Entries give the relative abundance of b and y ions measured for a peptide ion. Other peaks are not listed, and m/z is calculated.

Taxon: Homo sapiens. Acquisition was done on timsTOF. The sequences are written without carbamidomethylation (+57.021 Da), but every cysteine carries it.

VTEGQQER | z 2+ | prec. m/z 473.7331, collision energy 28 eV
304.162 Th / 21 [y2]
330.166 Th / 38 [b3]
432.220 Th / 23 [y3]
560.279 Th / 20 [y4]
617.300 Th / 100 [y5]
643.305 Th / 3 [b6]
746.343 Th / 60 [y6]
847.390 Th / 38 [y7]

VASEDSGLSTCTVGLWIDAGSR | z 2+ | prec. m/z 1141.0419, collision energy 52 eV
262.151 Th / 33 [y2]
319.172 Th / 67 [y3]
390.210 Th / 24 [y4]
505.237 Th / 61 [y5]
589.246 Th / 59 [b6]
618.321 Th / 35 [y6]
646.268 Th / 37 [b7]
759.352 Th / 100 [b8]
804.400 Th / 53 [y7]
846.384 Th / 33 [b9]
917.484 Th / 29 [y8]
947.432 Th / 13 [b10]
974.505 Th / 61 [y9]
1073.574 Th / 7 [y10]
1107.462 Th / 7 [b11]
1174.621 Th / 8 [y11]
1208.510 Th / 35 [b12]
1435.700 Th / 31 [y13]
1522.732 Th / 33 [y14]

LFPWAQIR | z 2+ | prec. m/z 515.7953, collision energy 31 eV
261.160 Th / 19 [b2]
288.203 Th / 37 [y2]
416.262 Th / 26 [y3]
487.299 Th / 90 [y4]
544.292 Th / 22 [b4]
673.378 Th / 55 [y5]
770.431 Th / 100 [y6]
917.499 Th / 19 [y7]

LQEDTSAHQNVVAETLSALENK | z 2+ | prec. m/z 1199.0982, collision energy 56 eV
371.193 Th / 100 [b3]
503.282 Th / 75 [y4]
661.352 Th / 97 [y6]
674.299 Th / 73 [b6]
875.483 Th / 40 [y8]
882.395 Th / 58 [b8]
1223.565 Th / 59 [b11]

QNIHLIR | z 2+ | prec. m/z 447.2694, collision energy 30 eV
243.109 Th / 10 [b2]
288.203 Th / 11 [y2]
356.193 Th / 6 [b3]
401.287 Th / 66 [y3]
493.252 Th / 2 [b4]
538.346 Th / 100 [y4]
606.336 Th / 10 [b5]
651.430 Th / 34 [y5]
765.473 Th / 43 [y6]

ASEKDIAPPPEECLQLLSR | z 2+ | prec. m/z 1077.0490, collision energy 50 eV
531.241 Th / 73 [b5]
644.325 Th / 57 [b6]
715.362 Th / 100 [b7]
889.492 Th / 39 [y7]
1438.736 Th / 49 [y12]
1509.773 Th / 40 [y13]

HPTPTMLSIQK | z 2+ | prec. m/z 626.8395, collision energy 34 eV
235.119 Th / 79 [b2]
336.167 Th / 56 [b3]
388.255 Th / 35 [y3]
433.219 Th / 78 [b4]
475.287 Th / 56 [y4]
534.267 Th / 36 [b5]
588.372 Th / 30 [y5]
665.308 Th / 58 [b6]
719.412 Th / 45 [y6]
778.392 Th / 62 [b7]
820.460 Th / 51 [y7]
865.424 Th / 68 [b8]
917.512 Th / 55 [y8]
978.508 Th / 19 [b9]
1018.560 Th / 29 [y9]
1106.566 Th / 21 [b10]
1115.613 Th / 100 [y10]

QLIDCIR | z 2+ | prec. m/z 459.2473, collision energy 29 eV
288.203 Th / 17 [y2]
448.234 Th / 23 [y3]
470.261 Th / 30 [b4]
563.261 Th / 100 [y4]
676.345 Th / 38 [y5]
789.429 Th / 40 [y6]

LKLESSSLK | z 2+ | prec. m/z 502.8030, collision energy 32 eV
355.270 Th / 26 [b3]
434.261 Th / 35 [y4]
521.293 Th / 41 [y5]
650.336 Th / 100 [y6]
745.409 Th / 24 [b7]
763.420 Th / 17 [y7]
858.493 Th / 18 [b8]
891.515 Th / 25 [y8]